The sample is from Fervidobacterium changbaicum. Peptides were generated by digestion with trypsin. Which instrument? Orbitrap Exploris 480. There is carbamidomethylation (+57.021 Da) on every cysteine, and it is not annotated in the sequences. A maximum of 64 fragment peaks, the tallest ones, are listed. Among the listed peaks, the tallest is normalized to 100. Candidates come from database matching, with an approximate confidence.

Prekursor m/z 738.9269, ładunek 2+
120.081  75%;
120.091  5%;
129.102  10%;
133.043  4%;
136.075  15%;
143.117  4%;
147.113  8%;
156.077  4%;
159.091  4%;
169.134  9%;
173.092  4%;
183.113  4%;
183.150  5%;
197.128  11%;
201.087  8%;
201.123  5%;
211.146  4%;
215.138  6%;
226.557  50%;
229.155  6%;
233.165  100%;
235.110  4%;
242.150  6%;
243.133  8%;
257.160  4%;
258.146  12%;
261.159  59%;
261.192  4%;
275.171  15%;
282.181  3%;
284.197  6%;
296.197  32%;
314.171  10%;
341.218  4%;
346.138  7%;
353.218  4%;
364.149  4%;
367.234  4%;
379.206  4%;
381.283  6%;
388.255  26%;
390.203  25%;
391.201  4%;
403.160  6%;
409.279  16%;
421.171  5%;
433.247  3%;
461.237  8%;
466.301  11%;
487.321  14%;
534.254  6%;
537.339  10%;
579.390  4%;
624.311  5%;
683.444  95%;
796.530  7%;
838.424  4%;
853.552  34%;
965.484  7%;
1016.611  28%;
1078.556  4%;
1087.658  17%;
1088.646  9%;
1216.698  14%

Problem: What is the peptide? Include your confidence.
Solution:
1. FLEAYGIPVVIQK - 99%

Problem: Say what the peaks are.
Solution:
m/z 120.081: immonium F
m/z 129.102: y_1-H2O
m/z 136.075: immonium Y
m/z 147.113: y_1
m/z 169.134: int(PV-CO)
m/z 173.092: int(EA-CO)
m/z 183.150: int(IP-CO)
m/z 197.128: int(PV)
m/z 201.087: int(EA)
m/z 211.146: int(IP)
m/z 215.138: int(LE-CO)
m/z 233.165: a_2
m/z 242.150: int(IQ)
m/z 243.133: int(LE)
m/z 257.160: y_2-H2O
m/z 258.146: y_2-NH3
m/z 261.159: b_2
m/z 275.171: y_2
m/z 296.197: int(PVV)
m/z 314.171: int(LEA)
m/z 341.218: int(VIQ)
m/z 346.138: int(EAY-H2O)
m/z 364.149: int(EAY)
m/z 367.234: int(GIPV)
m/z 388.255: y_3
m/z 390.203: b_3
m/z 409.279: int(IPVV)
m/z 421.171: int(EAYG)
m/z 433.247: a_4
m/z 461.237: b_4
m/z 487.321: y_4
m/z 537.339: int(PVVIQ)
m/z 624.311: b_5
m/z 683.444: y_6
m/z 796.530: y_7
m/z 853.552: y_8
m/z 1016.611: y_9
m/z 1087.658: y_10
m/z 1216.698: y_11

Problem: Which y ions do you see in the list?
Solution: y1, y2, y3, y4, y6, y7, y8, y9, y10 and y11.